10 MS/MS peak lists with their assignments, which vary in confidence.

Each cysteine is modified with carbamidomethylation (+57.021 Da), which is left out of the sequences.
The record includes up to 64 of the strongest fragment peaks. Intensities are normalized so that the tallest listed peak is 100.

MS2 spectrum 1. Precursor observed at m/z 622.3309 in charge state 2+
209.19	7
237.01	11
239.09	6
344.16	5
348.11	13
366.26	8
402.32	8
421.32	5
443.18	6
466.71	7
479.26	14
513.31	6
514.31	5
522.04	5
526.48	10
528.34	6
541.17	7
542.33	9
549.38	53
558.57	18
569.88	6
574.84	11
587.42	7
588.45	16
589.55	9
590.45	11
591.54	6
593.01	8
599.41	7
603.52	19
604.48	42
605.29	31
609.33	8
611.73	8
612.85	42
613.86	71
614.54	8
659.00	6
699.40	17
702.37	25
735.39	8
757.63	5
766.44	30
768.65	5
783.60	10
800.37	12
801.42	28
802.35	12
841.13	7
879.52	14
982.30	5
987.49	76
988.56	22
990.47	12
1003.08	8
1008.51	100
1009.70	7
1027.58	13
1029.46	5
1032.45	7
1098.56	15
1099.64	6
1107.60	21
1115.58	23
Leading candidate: KQWVNGENIR (prob. 0.90)
Explained peaks: 987.49: y8 | 549.38: y9-H2O++ | 612.85: prec-H2O++ | 801.42: y7 | 702.37: y6 | 1115.58: y9 | 988.56: y8 M+1 | 558.57: y9++ | 588.45: y5 | 1098.56: y9-NH3 | 802.35: y7 M+1 | 542.33: b4 | 402.32: y3 | 513.31: y4-H2O | 239.09: b2-H2O | 1099.64: y9-NH3 M+1 | 443.18: b3

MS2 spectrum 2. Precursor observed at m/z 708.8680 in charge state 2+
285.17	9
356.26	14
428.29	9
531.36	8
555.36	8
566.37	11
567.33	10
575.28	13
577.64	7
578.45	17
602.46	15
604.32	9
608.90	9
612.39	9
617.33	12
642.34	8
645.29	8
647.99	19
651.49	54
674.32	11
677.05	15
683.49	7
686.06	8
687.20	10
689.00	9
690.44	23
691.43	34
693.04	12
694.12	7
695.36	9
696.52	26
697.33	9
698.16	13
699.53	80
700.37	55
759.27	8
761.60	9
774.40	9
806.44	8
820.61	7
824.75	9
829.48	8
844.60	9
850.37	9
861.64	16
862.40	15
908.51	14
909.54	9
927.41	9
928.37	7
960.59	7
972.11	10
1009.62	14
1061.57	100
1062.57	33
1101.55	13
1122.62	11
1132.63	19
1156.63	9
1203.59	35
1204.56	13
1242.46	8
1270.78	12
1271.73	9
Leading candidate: NVAAPGWSITSWK (prob. 0.55)
Explained peaks: 1061.57: y9 | 699.53: prec-H2O++ | 1203.59: y11 | 1062.57: y9 M+1 | 696.52: b7 | 1132.63: y10 | 602.46: y11++ | 356.26: b4 | 1204.56: y11 M+1 | 1270.78: b12 | 617.33: y5-NH3 | 697.33: b7 M+1 | 1271.73: b12 M+1 | 285.17: b3 | 531.36: y9++

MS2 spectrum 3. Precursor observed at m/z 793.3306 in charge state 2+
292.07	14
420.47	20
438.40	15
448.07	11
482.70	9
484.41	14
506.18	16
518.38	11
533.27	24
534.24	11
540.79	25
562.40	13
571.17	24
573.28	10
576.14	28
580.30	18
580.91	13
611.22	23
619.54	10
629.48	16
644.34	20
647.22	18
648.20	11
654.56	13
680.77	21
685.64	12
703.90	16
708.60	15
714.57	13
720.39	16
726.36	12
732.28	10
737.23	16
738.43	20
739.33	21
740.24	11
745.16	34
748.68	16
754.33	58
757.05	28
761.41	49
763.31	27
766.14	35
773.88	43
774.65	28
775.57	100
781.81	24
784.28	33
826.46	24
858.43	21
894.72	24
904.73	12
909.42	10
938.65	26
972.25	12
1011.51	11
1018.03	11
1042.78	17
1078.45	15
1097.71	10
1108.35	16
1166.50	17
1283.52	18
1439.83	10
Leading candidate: not identified

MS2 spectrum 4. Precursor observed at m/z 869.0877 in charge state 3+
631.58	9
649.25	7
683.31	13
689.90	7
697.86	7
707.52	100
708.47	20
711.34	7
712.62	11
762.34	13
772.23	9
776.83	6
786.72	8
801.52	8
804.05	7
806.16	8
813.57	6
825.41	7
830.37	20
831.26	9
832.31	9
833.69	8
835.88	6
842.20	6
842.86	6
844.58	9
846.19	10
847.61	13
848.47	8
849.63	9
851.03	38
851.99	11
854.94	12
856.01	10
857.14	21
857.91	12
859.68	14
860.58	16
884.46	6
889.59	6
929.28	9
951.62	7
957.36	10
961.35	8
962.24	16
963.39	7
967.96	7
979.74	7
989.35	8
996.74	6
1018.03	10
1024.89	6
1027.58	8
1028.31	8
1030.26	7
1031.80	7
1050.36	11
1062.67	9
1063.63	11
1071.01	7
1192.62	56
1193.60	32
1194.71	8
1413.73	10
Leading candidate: ISVHVLEDGLEPGDNSLFSNSTM(ox)K (prob. 0.90)
Explained peaks: 707.52: y13++ | 1192.62: b11 | 1193.60: b11 M+1 | 857.14: y16++ | 830.37: y7 | 962.24: b18++ | 683.31: y6 | 1063.63: b10 | 1413.73: y13 | 831.26: y7 M+1 | 772.23: y14++ | 1062.67: b20++

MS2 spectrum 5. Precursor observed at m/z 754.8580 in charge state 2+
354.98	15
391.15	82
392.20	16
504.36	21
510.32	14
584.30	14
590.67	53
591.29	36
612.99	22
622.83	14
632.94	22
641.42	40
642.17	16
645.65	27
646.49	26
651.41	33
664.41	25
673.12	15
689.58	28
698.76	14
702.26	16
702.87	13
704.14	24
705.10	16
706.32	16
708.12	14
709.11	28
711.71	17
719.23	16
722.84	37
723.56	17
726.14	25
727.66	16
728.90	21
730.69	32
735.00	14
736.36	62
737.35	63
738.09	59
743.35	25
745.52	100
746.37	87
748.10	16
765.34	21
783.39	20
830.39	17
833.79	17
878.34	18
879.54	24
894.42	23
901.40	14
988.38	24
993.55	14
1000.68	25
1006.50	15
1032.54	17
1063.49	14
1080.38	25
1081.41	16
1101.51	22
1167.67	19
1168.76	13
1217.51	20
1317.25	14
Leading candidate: INNSSNNNFISER (prob. 0.99)
Explained peaks: 745.52: prec-H2O++ | 391.15: y3 | 641.42: y11++ | 651.41: y5 | 1080.38: y9 | 988.38: b9-NH3 | 879.54: y7 | 1101.51: b10-NH3 | 504.36: y4 | 765.34: y6 | 1167.67: y10 | 1081.41: y9 M+1 | 392.20: y3 M+1 | 1063.49: y9-NH3 | 993.55: y8 | 584.30: y10++ | 1168.76: y10 M+1

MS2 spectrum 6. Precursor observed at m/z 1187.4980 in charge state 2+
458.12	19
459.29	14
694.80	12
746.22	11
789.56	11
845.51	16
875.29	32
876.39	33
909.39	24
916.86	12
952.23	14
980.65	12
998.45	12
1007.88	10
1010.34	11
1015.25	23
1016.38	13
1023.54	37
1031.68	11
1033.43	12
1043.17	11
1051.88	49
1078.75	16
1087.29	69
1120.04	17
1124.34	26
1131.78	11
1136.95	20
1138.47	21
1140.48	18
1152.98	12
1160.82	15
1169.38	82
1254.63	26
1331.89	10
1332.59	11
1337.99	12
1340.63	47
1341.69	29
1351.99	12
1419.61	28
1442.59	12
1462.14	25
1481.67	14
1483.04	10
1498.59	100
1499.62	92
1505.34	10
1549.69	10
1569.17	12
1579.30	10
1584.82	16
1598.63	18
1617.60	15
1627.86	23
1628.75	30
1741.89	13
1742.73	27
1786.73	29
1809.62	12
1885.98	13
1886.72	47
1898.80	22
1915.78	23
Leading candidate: AEASEGSNEGTSDDFSSDEPTIK with an M+1 precursor (prob. 0.90)
Explained peaks: 1498.59: y14 | 1499.62: y14 M+1 | 1087.29: y21++ | 1051.88: y20++ | 1340.63: y12 | 1023.54: y9 | 876.39: y8 | 875.29: b9 | 1341.69: y12 M+1 | 1786.73: b18 | 1915.78: b19 | 1627.86: y15 | 1898.80: b19-NH3 | 1138.47: y10 | 458.12: y4 | 1584.82: b16 | 1481.67: y14-NH3 | 1741.89: y16 | 1885.98: y18 | 1033.43: b11 | 746.22: b8 | 789.56: y7 | 1332.59: b14-H2O | 1007.88: y19++

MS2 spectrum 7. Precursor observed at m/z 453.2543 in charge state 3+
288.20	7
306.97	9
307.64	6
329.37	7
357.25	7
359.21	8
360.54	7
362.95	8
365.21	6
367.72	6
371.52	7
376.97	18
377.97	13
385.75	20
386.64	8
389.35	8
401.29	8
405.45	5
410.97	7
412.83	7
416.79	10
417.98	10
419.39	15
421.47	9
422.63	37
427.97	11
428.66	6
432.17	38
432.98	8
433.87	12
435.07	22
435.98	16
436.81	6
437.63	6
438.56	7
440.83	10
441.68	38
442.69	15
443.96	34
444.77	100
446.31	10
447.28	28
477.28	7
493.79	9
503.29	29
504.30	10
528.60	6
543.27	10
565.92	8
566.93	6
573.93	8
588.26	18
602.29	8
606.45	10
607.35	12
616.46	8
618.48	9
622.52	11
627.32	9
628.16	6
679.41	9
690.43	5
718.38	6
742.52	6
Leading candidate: NLHIYTLNLEK (prob. 0.80)
Explained peaks: 503.29: y4 | 622.52: y10++ | 440.83: y7++ | 504.30: y4 M+1 | 606.45: b10++ | 565.92: y9++ | 389.35: y3 | 359.21: y6++ | 616.46: y5 | 742.52: b6 | 365.21: b3

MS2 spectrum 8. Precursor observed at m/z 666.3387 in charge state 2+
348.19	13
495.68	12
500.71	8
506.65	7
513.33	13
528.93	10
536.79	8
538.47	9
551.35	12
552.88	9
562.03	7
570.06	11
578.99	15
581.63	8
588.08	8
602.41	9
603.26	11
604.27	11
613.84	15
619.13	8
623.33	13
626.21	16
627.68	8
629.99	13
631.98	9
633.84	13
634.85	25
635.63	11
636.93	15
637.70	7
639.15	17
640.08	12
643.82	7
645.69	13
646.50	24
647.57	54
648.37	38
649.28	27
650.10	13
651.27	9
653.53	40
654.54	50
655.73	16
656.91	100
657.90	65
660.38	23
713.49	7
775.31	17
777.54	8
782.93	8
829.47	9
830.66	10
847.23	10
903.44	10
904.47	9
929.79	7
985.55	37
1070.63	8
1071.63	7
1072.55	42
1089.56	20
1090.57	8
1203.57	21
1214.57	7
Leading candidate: KNWQDGSLLDR (prob. 0.95)
Explained peaks: 656.91: prec-H2O++ | 1072.55: y9-NH3 | 660.38: y6 | 1203.57: y10 | 1089.56: y9 | 775.31: y7 | 603.26: y5 | 903.44: y8 | 602.41: y10++ | 1090.57: y9 M+1

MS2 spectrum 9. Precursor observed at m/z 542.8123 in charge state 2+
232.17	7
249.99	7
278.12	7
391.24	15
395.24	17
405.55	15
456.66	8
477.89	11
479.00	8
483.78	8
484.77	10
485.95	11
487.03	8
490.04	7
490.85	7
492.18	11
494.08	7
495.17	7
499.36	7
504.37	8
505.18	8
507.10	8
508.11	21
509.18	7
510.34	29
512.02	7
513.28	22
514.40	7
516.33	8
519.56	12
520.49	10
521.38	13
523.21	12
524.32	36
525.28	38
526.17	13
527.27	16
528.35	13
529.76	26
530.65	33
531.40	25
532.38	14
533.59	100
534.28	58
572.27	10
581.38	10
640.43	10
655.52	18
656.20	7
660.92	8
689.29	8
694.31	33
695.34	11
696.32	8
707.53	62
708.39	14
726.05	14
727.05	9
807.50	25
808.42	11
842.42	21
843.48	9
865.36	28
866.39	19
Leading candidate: not identified

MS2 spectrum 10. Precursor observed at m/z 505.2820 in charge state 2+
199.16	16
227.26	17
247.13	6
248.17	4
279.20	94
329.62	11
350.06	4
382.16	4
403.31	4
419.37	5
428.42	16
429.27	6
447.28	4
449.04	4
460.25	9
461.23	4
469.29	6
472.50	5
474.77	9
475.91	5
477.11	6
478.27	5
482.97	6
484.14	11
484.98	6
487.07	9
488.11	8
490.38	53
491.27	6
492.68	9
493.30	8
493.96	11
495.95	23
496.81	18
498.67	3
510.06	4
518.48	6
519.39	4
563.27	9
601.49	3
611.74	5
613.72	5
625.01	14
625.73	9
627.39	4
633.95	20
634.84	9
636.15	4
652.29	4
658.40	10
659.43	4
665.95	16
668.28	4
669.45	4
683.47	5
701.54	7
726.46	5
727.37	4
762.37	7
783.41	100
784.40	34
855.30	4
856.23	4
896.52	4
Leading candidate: LLGYSLDTK (prob. 0.90)
Explained peaks: 783.41: y7 | 784.40: y7 M+1 | 227.26: b2 | 199.16: a2 | 563.27: y5 | 762.37: b7 | 726.46: y6 | 447.28: b4 | 896.52: y8

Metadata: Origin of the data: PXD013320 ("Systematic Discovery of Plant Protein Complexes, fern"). Sample species: Ceratopteris richardii. Native protein complexes of fern (Ceratopteris richardii) frond extract were separated by size exclusion chromatography to profile co-fractionating proteins. Runs are consecutive fractions of a single separation, with no treatment comparison. Protease: trypsin. The instrument in this experiment was Orbitrap Fusion. Fragments were measured at unit resolution, so match them within 0.5 m/z.